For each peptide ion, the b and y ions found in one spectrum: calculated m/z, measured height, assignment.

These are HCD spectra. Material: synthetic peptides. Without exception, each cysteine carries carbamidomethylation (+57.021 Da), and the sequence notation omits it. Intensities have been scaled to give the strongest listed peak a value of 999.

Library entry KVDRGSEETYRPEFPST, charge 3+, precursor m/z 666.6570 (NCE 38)
120.066 (208) y1
207.098 (63) y2
228.171 (10) b2
304.150 (171) y3
322.180 (5) b6(2+)
343.198 (16) b3
386.701 (9) b7(2+)
451.219 (22) y4
451.222 (22) b8(2+)
499.299 (39) b4
501.746 (19) b9(2+)
583.278 (11) b10(2+)
643.352 (8) b6
661.328 (168) b11(2+)
677.314 (15) y6
709.855 (59) b12(2+)
772.395 (39) b7
774.376 (999) b13(2+)
828.387 (9) y14(2+)
833.415 (11) y7
847.910 (227) b14(2+)
885.900 (17) y15(2+)
896.437 (14) b15(2+)
901.437 (41) b8
935.434 (25) y16(2+)
939.953 (17) b16(2+)
996.479 (14) y8
1002.485 (11) b9
1097.526 (13) y9
1165.548 (14) b10

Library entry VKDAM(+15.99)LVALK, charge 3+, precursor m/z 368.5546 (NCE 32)
147.113 (999) y1
166.121 (5) y3(2+)
215.655 (17) y4(2+)
228.171 (34) b2
260.197 (465) y2
281.139 (56) b5(2+)
331.234 (684) y3
337.681 (15) b6(2+)
343.198 (32) b3
414.235 (78) b4
430.302 (349) y4
502.794 (55) y9(2+)
543.386 (137) y5
561.270 (179) b5
674.354 (118) b6
690.422 (17) y6
876.486 (28) y8

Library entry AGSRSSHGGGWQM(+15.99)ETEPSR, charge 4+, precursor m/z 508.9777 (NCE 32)
129.066 (68) b2
175.119 (148) y1
180.106 (81) y3(2+)
262.151 (45) y2
359.204 (999) y3
370.675 (55) b8(2+)
390.180 (58) b12(3+)
427.697 (77) b10(2+)
433.190 (49) y7(2+)
439.191 (114) b13(3+)
459.231 (22) b5
488.246 (486) y4
515.888 (79) b15(3+)
520.736 (326) b11(2+)
546.263 (73) b6
584.766 (510) b12(2+)
589.294 (494) y5
658.283 (155) b13(2+)
683.322 (64) b7
718.337 (277) y6
722.805 (107) b14(2+)
773.329 (75) b15(2+)
854.386 (36) b10
865.372 (38) y7

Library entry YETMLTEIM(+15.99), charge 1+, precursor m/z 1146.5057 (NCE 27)
166.053 (450) y1
279.137 (999) y2
293.113 (245) b2
394.161 (661) b3
408.180 (105) y3
509.228 (882) y4
525.201 (421) b4
622.312 (192) y5
638.285 (410) b5
739.333 (337) b6
753.352 (139) y6
868.376 (630) b7
981.460 (179) b8

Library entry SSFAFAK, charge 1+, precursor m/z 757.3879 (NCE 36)
147.113 (232) y1
218.150 (456) y2
322.140 (603) b3
365.218 (768) y3
393.177 (999) b4
436.255 (426) y4
540.245 (318) b5
583.324 (165) y5

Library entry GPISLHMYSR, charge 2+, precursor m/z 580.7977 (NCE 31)
155.081 (576) b2
175.119 (71) y1
262.151 (63) y2
268.166 (117) b3
347.160 (216) y5(2+)
355.198 (115) b4
403.703 (40) y6(2+)
425.214 (153) y3
447.219 (319) y7(2+)
468.282 (38) b5
503.761 (63) y8(2+)
552.287 (172) y9(2+)
556.255 (405) y4
605.341 (82) b6
693.314 (889) y5
736.381 (40) b7
806.398 (343) y6
893.430 (999) y7
899.444 (23) b8
986.476 (12) b9
1006.514 (281) y8